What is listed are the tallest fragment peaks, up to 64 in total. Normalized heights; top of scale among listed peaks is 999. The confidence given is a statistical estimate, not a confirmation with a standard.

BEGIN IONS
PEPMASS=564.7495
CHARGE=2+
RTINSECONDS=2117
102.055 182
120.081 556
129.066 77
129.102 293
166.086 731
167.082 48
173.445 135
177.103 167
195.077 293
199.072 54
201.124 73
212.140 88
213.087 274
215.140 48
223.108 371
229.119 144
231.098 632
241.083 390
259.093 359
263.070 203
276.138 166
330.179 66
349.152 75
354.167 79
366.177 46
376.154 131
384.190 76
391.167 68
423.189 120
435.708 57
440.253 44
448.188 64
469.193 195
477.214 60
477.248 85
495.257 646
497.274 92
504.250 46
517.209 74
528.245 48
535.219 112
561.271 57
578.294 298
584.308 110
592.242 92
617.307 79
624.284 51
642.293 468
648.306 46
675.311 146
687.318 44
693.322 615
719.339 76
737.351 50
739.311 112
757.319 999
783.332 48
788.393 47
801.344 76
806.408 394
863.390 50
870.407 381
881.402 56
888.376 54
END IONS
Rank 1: EELDM(ox)KGSGF - 0.99
Modified residues: oxidation on M5
Theoretical neutral mass: 1127.4805 Da
Mass error: +3.5 ppm
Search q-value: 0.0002
Precursor neutral mass: 1127.484 Da
Residues the ladder does not order: K6-S8
Annotated peaks: 757.319 [y7], 166.086 [y1], 495.257 [y5], 231.098 [a2], 693.322 [y7-CH4SO], 120.081 [immonium F], 642.293 [y6], 806.408 [y8-CH4SO], 241.083 [b2-H2O], 870.407 [y8], 223.108 [y2], 259.093 [b2], 578.294 [y6-CH4SO], 263.070 [int(DM(ox))], 469.193 [b4-H2O], 102.055 [a1], 276.138 [int(M(ox)K)], 229.119 [int(LD)], 376.154 [int(LDM(ox))], 739.311 [y7-H2O], 477.248 [y5-H2O], 354.167 [b3-H2O], 801.344 [b7-H2O], 349.152 [y4-H2O], 201.124 [int(LD-CO)], 391.167 [int(DM(ox)K)], 330.179 [int(KGSG)], 448.188 [int(DM(ox)KG)], 435.708 [y8²⁺], 888.376 [b8-H2O], 624.284 [y6-H2O], 504.250 [int(LDM(ox)K)]

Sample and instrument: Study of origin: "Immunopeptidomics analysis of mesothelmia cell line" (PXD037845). The material is from Homo sapiens. A protease was not used on the sample before the peptides were measured. Spectra from Orbitrap Fusion.